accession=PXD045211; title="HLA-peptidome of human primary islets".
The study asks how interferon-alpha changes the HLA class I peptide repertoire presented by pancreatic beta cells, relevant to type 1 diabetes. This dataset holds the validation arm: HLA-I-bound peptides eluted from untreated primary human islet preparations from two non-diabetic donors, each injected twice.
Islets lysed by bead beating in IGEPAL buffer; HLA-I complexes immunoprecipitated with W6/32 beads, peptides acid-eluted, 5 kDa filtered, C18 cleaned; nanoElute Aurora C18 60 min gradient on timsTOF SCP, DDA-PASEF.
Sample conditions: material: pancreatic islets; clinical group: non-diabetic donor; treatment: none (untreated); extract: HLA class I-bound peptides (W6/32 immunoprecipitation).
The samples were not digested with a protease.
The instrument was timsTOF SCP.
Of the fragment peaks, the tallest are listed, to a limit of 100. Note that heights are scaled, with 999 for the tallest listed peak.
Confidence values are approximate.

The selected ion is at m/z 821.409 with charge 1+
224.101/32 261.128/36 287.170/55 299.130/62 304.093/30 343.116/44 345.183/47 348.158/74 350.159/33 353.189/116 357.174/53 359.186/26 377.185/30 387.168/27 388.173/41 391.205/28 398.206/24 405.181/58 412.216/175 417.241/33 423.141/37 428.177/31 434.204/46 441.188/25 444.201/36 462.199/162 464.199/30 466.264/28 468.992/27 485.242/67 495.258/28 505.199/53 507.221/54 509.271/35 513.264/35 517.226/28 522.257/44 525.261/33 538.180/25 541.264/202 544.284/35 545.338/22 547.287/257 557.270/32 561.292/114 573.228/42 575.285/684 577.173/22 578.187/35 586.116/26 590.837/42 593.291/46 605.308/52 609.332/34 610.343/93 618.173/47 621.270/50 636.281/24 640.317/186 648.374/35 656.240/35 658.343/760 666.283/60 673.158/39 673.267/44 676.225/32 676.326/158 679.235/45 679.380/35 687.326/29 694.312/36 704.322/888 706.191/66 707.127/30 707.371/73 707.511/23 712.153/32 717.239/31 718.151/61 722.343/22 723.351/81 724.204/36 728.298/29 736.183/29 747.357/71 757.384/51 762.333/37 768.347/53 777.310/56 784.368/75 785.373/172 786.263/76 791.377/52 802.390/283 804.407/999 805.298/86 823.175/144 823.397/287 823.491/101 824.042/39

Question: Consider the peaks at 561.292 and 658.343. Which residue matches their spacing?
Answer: The interval measures 97.051 and matches proline (P), residue mass 97.053.

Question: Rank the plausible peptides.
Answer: YPSGGLEV - very high, 99%

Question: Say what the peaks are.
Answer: [(417.241, "y4"), (561.292, "y6"), (658.343, "y7"), (261.128, "b2"), (348.158, "b3"), (405.181, "b4"), (462.199, "b5"), (575.285, "b6"), (704.322, "b7"), (387.168, "b4-H2O"), (444.201, "b5-H2O"), (557.270, "b6-H2O"), (377.185, "a4"), (434.204, "a5"), (547.287, "a6"), (676.326, "a7"), (357.174, "internal-GGLE"), (412.216, "internal-PSGGL"), (541.264, "internal-PSGGLE")]

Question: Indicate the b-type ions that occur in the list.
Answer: b2, b3, b4, b5, b6 and b7.

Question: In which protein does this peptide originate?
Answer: Tapasin (TAPBP, O15533), residues 321 to 328.

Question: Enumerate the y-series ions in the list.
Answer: y4, y6 and y7.